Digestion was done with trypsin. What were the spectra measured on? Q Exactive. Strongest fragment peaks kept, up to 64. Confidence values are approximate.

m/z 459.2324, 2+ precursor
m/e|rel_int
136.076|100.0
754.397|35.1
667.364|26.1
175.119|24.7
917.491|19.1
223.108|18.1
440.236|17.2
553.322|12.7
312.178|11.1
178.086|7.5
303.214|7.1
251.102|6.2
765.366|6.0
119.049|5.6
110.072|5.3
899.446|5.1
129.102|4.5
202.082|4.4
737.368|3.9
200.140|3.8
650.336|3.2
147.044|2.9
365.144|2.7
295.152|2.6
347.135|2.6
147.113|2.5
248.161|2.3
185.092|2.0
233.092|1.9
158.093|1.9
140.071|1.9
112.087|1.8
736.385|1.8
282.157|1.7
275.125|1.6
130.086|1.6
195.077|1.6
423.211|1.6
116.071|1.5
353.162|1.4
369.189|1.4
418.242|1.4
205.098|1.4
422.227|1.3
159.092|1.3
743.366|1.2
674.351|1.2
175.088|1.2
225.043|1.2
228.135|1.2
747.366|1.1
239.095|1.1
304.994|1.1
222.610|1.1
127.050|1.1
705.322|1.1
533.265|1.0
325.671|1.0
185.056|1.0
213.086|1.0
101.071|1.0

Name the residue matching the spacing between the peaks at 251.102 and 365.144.
Difference 114.042, in line with asparagine (N) (residue mass 114.043).

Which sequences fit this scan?
YSNLQHR - 99%

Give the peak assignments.
101.071 Q immonium, 110.072 H immonium, 112.087 R-17 immonium, 136.076 Y immonium, 158.093 y1-17, 175.119 y1, 200.140 int(NL-28), 202.082 int(SN), 223.108 a2, 228.135 int(NL), 233.092 b2-18, 251.102 b2, 295.152 y2-17, 312.178 y2, 325.671 y5-17^2, 347.135 b3-18, 365.144 b3, 369.189 y6-17^2, 422.227 y3-18, 423.211 y3-17, 440.236 y3, 553.322 y4, 650.336 y5-17, 667.364 y5, 736.385 y6-18, 737.368 y6-17, 754.397 y6

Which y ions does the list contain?
y1, y2, y3, y4, y5 and y6.

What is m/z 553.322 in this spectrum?
m/z 553.322 is y4: the last 4 residues (LQHR), charge 1+.